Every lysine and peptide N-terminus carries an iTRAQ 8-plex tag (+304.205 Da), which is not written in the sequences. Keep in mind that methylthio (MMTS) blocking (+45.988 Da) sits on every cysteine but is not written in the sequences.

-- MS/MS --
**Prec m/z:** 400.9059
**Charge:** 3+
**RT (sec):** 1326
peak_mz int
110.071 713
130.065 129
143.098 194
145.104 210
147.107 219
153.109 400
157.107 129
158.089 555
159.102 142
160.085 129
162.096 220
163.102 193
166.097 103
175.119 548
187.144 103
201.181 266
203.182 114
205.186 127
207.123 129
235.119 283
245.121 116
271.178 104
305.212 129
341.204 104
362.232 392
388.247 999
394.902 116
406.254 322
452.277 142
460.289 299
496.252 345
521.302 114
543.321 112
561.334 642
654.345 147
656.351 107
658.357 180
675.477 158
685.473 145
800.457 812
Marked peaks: 175.119 y(1), 460.289 y(4), 561.334 y(5), 406.254 b(1), 157.107 y(1)-H2O, 158.089 y(1)-NH3, 271.178 y(2)-NH3, 543.321 y(5)-H2O, 394.902 precursor-H2O+++, 110.071 immonium H, 305.212 intact tag
Hits: {"TPHTATLR": "98%"}
Modified residues: only the fixed ones
Elemental formula: C45[13C]7H89N16[15N]O15
Precursor error: +2.4 ppm
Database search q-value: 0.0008
Protein match: Glycine--tRNA ligase (GARS1, P41250)
Protein positions: 680-687
Order not fixed by the main ion series: P2-H3, A5-L7

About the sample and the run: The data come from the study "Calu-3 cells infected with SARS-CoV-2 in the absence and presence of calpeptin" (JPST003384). Species: Homo sapiens. The study examines how the proteome of the human lung adenocarcinoma cell line Calu-3 changes on SARS-CoV-2 infection. Infection was done with and without calpeptin, a cysteine protease inhibitor that acts on the viral protease Mpro and on host cathepsin L and calpain. Each sample was fractionated, apparently by cation exchange, and the fractions were analysed by LC-MS/MS. Conditions of this sample: strain: Calu-3; material: cells. Digestion: trypsin. The instrument used was TripleTOF 5600.